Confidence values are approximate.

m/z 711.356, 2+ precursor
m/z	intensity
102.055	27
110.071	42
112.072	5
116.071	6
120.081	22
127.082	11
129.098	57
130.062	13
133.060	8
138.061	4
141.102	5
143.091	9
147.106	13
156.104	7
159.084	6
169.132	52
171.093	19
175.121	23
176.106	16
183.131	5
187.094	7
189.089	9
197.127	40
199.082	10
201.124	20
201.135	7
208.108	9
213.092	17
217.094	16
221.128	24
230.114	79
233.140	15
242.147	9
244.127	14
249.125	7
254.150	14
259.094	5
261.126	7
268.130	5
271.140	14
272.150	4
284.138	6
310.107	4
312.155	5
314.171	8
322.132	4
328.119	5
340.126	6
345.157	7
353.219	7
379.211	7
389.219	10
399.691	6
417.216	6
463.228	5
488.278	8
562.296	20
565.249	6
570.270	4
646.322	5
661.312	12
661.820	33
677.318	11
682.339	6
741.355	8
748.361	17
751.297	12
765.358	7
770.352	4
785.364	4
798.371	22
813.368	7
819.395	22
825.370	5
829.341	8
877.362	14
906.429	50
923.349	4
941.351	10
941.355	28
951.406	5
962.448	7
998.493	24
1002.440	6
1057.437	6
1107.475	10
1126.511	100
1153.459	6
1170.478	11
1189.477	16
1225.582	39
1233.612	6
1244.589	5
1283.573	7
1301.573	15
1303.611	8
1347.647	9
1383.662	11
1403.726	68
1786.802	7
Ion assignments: 175.121 is y1 +R, 463.228 is y4 +SSN, 562.296 is y5 +V, 677.318 is y6 +D, 748.361 is y7 +A, 819.395 is y8 +A, 906.429 is y9 +S, 1126.511 is y11 +GY, 1225.582 is y12 +V, 661.820 is y13^2 +P, 197.127 is b2 +VP, 353.219 is b4 +VG, 169.132 is a2, 230.114 is internal SAA, 254.150 is internal PVG, 417.216 is internal PVGY
Peptide candidates:
* VPVGYSAADVSSNR, almost certain, 99%
Mods: none
Formula: C60H96N18O22
Calculated mass: 1420.6947 Da
Backbone bonds with an ion: 11 of 13
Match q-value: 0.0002
Observed mass: 1420.697 Da
Residues whose order the peaks leave open: S11-N13

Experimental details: Protein digestion was performed with trypsin.